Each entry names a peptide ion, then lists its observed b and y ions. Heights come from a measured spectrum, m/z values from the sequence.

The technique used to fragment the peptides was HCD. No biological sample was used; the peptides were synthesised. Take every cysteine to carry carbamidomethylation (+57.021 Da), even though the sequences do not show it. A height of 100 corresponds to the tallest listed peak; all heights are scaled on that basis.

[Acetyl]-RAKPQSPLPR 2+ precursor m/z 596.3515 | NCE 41
-----
175.119 39 <y1>
199.119 52 <b1>
270.156 6 <b2>
272.172 32 <y2>
355.701 9 <b6^2+>
397.730 5 <y7^2+>
398.251 19 <b3>
404.227 13 <b7^2+>
460.769 3 <b8^2+>
461.777 2 <y8^2+>
482.309 17 <y4>
495.304 11 <b4>
509.296 3 <b9^2+>
569.341 22 <y5>
623.362 13 <b5>
697.399 10 <y6>
710.394 7 <b6>
794.452 100 <y7>
807.447 5 <b7>
920.531 12 <b8>
922.547 12 <y8>
993.584 19 <y9>
1017.584 4 <b9>
-----

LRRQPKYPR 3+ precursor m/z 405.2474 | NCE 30
-----
175.119 60 <y1>
213.650 73 <b3^2+>
272.172 66 <y2>
277.680 61 <b4^2+>
330.695 27 <y5^2+>
390.254 34 <b6^2+>
426.294 23 <b3>
435.235 100 <y3>
471.785 22 <b7^2+>
472.775 39 <y7^2+>
520.312 22 <b8^2+>
563.330 17 <y4>
651.405 15 <b5>
660.383 85 <y5>
788.441 15 <y6>
-----

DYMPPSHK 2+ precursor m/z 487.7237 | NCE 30
-----
147.113 4 <y1>
279.098 51 <b2>
283.158 9 <y5^2+>
284.172 3 <y2>
348.679 5 <y6^2+>
371.204 3 <y3>
410.138 2 <b3>
468.257 14 <y4>
565.309 100 <y5>
696.350 19 <y6>
-----

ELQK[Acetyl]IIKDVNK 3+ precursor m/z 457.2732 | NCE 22
-----
147.113 2 <y1>
243.134 3 <b2>
261.156 1 <y2>
302.177 19 <y5^2+>
358.719 19 <y6^2+>
360.224 4 <y3>
415.261 35 <y7^2+>
475.251 7 <y4>
500.314 100 <y8^2+>
555.332 11 <b9^2+>
564.343 66 <y9^2+>
603.346 4 <y5>
620.885 5 <y10^2+>
716.430 2 <y6>
-----